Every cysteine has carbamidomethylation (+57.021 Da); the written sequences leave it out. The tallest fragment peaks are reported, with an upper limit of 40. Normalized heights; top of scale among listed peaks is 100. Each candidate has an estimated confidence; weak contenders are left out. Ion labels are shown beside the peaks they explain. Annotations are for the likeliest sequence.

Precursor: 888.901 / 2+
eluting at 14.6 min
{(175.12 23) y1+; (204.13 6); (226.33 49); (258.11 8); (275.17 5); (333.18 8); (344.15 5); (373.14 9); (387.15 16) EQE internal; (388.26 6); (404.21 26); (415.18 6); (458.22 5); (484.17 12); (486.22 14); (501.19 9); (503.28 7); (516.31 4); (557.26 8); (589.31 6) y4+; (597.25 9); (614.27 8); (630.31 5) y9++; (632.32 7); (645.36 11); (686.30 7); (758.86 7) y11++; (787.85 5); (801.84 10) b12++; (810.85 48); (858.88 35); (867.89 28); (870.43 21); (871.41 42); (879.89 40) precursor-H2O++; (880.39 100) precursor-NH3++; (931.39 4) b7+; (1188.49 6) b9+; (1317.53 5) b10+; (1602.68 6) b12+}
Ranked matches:
* MEQERQEQEERER: 99%
Monoisotopic mass: 1775.7857 Da; Share of listed intensity explained: 36%; Protein's organism: Rattus norvegicus; Order not fixed by the main ion series: M1-E2, Q3-E4, R5-E7, Q8-E9, R11-E12

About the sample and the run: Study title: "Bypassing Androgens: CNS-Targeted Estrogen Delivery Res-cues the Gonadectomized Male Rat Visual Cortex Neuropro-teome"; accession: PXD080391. The sample was prepared from Rattus norvegicus. The sample: strain: Brown Norway; material: visual cortex. Proteins were cut into peptides with trypsin. Data were collected on Orbitrap Exploris 480.